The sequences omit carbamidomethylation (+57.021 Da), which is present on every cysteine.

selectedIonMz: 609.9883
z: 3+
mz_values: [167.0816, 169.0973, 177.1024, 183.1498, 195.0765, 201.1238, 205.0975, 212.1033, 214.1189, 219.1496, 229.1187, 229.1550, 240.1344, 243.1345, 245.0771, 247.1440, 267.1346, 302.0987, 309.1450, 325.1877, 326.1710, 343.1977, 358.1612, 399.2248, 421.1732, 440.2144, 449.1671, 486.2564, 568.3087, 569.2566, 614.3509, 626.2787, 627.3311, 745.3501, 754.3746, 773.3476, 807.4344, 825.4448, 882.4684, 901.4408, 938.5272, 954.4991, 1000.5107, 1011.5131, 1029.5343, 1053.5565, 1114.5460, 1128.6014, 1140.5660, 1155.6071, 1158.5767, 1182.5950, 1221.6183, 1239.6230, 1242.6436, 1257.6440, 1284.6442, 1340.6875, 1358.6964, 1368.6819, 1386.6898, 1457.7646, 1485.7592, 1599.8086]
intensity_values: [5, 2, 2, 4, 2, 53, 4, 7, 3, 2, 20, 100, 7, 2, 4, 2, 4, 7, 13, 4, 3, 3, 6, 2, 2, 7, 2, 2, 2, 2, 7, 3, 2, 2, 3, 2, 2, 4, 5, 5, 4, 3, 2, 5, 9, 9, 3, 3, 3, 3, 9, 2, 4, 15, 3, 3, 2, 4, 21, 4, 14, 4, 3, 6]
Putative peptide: DLEKKPNLDEGFVNPL
Match confidence: 99%
Calculated mass: 1826.9414 Da; Precursor error: +0.9 ppm; Share of listed intensity explained: 75%; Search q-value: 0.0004; Source protein: Large ribosomal subunit protein uL22m (mrpl-22, Q9XX18); Species: Caenorhabditis elegans
Fragment ions: 229.16 y(2)+ | 343.20 y(3)+ | 229.12 b(2)+ | 358.16 b(3)+ | 486.26 b(4)+ | 614.35 b(5)+ | 825.44 b(7)+ | 938.53 b(8)+ | 1053.56 b(9)+ | 1182.60 b(10)+ | 1239.62 b(11)+ | 1386.69 b(12)+ | 1485.76 b(13)+ | 1599.81 b(14)+ | 325.19 y(3)-H2O+ | 326.17 y(3)-NH3+ | 807.43 b(7)-H2O+ | 1221.62 b(11)-H2O+ | 1368.68 b(12)-H2O+ | 201.12 a(2)+ | 1358.70 a(12)+ | 1457.76 a(13)+ | 177.10 internal GF-CO | 205.10 internal GF | 212.10 internal PN | 214.12 internal VN | 219.15 internal FV-CO | 243.13 internal LE | 245.08 internal DE | 247.14 internal FV | 302.10 internal DEG | 440.21 internal PNLD | 449.17 internal DEGF | 569.26 internal PNLDE | 626.28 internal PNLDEG

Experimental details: Source organism: Caenorhabditis elegans. Sample conditions: strain: syp-4::ha(ie29); gfp::cosa-1(meIs8); genotype: HA-tagged SYP-4, GFP-tagged COSA-1; material: meiotic nuclei from germline; time: young adult (48 hours after L1); medium: peptone-enriched nematode growth medium with E. coli OP50; treatment: bait: anti-HA antibody (SYP-4::HA); extract: anti-HA immunoprecipitation, in-gel digestion. The protease used was chymotrypsin.